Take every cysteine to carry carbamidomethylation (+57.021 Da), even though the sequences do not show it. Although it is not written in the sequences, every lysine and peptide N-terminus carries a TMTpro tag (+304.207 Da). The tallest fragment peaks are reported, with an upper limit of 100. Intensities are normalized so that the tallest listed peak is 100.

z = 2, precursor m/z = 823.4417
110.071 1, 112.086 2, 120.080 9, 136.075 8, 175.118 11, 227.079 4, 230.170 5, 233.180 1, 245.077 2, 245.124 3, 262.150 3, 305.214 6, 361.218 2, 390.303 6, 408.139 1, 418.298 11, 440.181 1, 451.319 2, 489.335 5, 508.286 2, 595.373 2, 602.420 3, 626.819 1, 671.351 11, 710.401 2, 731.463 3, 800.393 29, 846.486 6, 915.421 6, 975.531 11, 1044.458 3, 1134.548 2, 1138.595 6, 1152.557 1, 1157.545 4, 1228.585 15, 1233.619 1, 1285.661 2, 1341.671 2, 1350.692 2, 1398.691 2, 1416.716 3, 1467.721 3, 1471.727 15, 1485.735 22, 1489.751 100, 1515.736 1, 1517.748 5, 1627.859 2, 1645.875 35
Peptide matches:
* IALEDEYFVSR (confidence 99%)
Monoisotopic mass: 1644.8684 Da; Precursor error: +0.3 ppm; Cleavages seen: 10 of 10; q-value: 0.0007; Residues whose order the peaks leave open: none
Interpreted peaks: 112.086 [immonium R-NH3]; 120.080 [immonium F]; 136.075 [immonium Y]; 175.118 [y1]; 245.077 [internal-ED]; 245.124 [y2-NH3]; 262.150 [y2]; 305.214 [intact tag]; 361.218 [y3]; 390.303 [a1]; 408.139 [internal-DEY]; 418.298 [b1]; 440.181 [internal-EYF]; 489.335 [b2]; 508.286 [y4]; 602.420 [b3]; 671.351 [y5]; 731.463 [b4]; 800.393 [y6]; 846.486 [b5]; 915.421 [y7]; 975.531 [b6]; 1044.458 [y8]; 1138.595 [b7]; 1157.545 [y9]; 1228.585 [y10]; 1285.661 [b8]; 1645.875 [precursor]

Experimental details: The proteins were cleaved with trypsin. Data acquired on Orbitrap Exploris 480. Multiply charged fragments may be listed at their singly charged m/z, since the data were charge-deconvoluted.